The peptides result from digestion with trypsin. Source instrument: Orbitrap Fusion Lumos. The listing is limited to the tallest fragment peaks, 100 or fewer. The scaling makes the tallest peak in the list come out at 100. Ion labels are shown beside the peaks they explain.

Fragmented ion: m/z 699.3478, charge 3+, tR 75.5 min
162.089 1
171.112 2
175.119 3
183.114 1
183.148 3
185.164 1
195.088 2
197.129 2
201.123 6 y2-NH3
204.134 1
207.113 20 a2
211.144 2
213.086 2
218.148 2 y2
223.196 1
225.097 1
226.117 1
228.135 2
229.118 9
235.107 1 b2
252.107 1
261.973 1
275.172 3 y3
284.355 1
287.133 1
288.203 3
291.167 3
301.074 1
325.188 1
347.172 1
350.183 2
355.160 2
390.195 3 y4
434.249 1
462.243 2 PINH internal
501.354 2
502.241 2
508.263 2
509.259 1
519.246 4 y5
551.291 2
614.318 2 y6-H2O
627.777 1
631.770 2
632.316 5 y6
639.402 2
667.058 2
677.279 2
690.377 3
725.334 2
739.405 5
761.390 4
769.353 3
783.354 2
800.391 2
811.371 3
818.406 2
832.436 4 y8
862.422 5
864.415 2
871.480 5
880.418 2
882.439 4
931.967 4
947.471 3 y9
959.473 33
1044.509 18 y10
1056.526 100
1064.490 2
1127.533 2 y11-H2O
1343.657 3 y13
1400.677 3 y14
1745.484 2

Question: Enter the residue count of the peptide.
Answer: The peptide is 20 residues long.

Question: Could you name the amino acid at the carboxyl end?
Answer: K (lysine).

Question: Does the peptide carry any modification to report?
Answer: No, nothing to report.

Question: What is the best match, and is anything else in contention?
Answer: SFPINHGPTTPDSLLEDGAK (confident, 99%)